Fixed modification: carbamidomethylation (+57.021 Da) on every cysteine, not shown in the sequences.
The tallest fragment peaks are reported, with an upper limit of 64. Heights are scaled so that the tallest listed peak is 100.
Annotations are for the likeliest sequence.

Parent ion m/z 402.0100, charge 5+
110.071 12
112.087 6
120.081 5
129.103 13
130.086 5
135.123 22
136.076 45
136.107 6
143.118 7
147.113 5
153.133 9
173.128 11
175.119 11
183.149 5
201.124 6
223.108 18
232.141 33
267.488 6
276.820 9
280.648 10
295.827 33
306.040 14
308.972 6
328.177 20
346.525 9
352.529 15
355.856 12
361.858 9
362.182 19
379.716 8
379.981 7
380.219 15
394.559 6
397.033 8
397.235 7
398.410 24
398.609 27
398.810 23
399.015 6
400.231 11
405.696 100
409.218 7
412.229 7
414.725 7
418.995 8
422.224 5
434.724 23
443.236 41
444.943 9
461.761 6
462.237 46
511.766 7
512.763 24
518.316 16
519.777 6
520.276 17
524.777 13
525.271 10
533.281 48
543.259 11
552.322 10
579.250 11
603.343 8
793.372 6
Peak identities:
112.087: imm R-NH3
136.076: imm Y
173.128: int LS-CO
175.119: y1
201.124: int LS
232.141: y2
276.820: b6³⁺
280.648: y5²⁺
295.827: b7³⁺
328.177: b8³⁺
361.858: b9³⁺
362.182: y6²⁺
398.410: parent-H2O⁵⁺
398.609: parent-NH3⁵⁺
398.810: parent-NH3⁵⁺ 13C
399.015: parent-NH3⁵⁺ 13C2
405.696: y7²⁺
414.725: b6²⁺
434.724: b7-NH3²⁺
443.236: b7²⁺
462.237: y8²⁺
512.763: y9²⁺
533.281: b9-H2O²⁺
543.259: y5-NH3
Assignment: RRRTEEGPTLSYGRDGR (confidence 99%)
Chemical formula: C81H136N32O28
Organism: Homo sapiens
Observed mass: 2005.014 Da
Order not fixed by the main ion series: R1-E6, G13-D15

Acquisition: Sample from Homo sapiens. Proteins were subjected to digestion with trypsin. Frag. method: HCD.